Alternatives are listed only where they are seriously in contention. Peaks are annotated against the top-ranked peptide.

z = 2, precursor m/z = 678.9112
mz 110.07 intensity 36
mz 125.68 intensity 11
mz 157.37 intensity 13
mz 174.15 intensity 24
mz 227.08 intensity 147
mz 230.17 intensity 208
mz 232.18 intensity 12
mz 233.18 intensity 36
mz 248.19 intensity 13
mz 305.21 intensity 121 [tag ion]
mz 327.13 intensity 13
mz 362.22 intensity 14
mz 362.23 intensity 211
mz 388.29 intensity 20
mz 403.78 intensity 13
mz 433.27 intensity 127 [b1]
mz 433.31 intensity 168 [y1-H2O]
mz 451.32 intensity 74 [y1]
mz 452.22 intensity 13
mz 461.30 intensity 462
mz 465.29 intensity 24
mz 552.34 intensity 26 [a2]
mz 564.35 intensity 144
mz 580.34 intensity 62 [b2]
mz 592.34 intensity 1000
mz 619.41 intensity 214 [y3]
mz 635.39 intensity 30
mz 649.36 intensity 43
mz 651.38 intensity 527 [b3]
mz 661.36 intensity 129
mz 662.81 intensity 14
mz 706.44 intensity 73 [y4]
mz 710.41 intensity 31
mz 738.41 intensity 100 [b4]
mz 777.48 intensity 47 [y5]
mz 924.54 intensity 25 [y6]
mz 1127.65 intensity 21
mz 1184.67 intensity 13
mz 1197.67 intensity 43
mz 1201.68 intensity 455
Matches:
  [+304.2071]-QFASPAK[+304.2071]: 0.98
Intensity explained: 33%; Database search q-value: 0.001; Measured neutral mass: 1355.808 Da

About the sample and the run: Proteolytic enzyme: trypsin. Spectra were acquired on Orbitrap Exploris 480. Note that fragments of known charge are reported as if singly charged.